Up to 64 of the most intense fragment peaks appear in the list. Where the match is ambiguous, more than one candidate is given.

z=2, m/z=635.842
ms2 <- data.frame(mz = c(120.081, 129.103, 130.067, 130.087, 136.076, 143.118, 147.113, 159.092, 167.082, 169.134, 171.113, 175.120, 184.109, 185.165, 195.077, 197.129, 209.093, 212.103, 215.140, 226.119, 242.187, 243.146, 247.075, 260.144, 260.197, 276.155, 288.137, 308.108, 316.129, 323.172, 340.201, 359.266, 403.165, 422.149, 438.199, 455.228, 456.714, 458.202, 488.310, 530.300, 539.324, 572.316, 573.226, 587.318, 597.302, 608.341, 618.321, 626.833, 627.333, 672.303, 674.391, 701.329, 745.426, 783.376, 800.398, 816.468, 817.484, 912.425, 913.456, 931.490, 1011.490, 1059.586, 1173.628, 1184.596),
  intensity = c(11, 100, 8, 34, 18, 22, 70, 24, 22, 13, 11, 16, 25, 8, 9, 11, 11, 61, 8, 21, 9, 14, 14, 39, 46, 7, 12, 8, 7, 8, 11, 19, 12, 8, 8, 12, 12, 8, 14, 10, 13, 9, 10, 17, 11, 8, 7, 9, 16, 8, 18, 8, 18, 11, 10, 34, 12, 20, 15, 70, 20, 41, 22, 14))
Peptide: PNKDAAWEVLK (confidence 0.99)
Modified residues: none; Chemical formula: C58H91N15O17; Theoretical neutral mass: 1269.6717 Da; Backbone bonds with an ion: 10 of 10; Protein: Carbohydrate ABC transporter substrate-binding protein, CUT1 family (Ferpe_1601, H9UDR7); Protein positions: 304-314; Stretches of unproven order: none
Peaks accounted for:
y1	147.113
y2	260.197
y3	359.266
y4	488.310
y5	674.391
y6	745.426
y7	816.468
y8	931.490
y9	1059.586
y9^2	530.300
y10	1173.628
y10^2	587.318
b2	212.103
b3	340.201
b4	455.228
b6	597.302
b7	783.376
b8	912.425
b8^2	456.714
b9	1011.490
y1-18	129.103
y1-17	130.087
y2-18	242.187
b2-17	195.077
b3-17	323.172
b4-17	438.199
a2	184.109
parent-18^2	626.833
parent-17^2	627.333
internal NK	243.146
internal WE-28	288.137
internal WE	316.129
internal AAWE	458.202
imm. W	159.092

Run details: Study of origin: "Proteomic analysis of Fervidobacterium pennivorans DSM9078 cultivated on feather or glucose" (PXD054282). The sample comes from Fervidobacterium pennivorans DSM 9078. Conditions of this sample: strain: DSM 9078; genome: CP003260. Proteins were cut into peptides with trypsin. Analysis was carried out on Orbitrap Exploris 480.